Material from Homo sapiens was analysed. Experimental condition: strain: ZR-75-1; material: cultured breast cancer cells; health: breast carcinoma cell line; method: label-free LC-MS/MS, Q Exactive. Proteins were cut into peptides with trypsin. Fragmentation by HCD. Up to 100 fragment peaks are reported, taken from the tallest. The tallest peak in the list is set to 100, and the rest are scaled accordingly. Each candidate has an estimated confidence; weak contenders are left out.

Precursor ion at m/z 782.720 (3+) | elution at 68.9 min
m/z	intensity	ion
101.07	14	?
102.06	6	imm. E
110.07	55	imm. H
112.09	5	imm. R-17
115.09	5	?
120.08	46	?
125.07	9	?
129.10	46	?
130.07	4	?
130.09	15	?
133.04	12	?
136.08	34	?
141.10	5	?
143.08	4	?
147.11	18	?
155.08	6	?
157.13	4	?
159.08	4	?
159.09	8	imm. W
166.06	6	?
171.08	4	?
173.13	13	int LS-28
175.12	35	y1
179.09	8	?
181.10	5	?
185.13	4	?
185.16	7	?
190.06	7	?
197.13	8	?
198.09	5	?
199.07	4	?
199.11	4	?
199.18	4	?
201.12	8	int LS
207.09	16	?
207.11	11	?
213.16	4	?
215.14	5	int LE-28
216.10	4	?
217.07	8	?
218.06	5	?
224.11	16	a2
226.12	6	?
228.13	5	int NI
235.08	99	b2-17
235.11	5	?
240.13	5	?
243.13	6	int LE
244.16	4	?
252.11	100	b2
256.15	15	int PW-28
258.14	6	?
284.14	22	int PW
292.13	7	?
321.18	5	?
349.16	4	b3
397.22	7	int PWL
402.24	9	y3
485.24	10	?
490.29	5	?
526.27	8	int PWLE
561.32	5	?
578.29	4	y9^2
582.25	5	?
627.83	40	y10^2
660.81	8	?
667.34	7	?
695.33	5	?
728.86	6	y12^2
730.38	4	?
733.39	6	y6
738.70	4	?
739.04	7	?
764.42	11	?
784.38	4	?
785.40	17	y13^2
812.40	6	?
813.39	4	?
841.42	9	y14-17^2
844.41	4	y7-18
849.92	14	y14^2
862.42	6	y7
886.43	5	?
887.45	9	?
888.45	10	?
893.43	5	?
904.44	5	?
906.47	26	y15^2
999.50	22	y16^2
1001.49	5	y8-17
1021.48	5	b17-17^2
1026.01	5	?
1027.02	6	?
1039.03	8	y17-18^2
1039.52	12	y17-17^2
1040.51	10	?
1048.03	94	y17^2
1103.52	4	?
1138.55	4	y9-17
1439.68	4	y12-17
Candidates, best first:
- NHPWLELSDVHRETTENIR, probability 0.90
Molecular formula: C101H156N32O33
Backbone bonds with an ion: 12 of 18
Species: Homo sapiens
Observed mass: 2345.138 Da
Order not shown by the fragments: N1-H2, S8-D9, H11-R12, T14-E16, N17-I18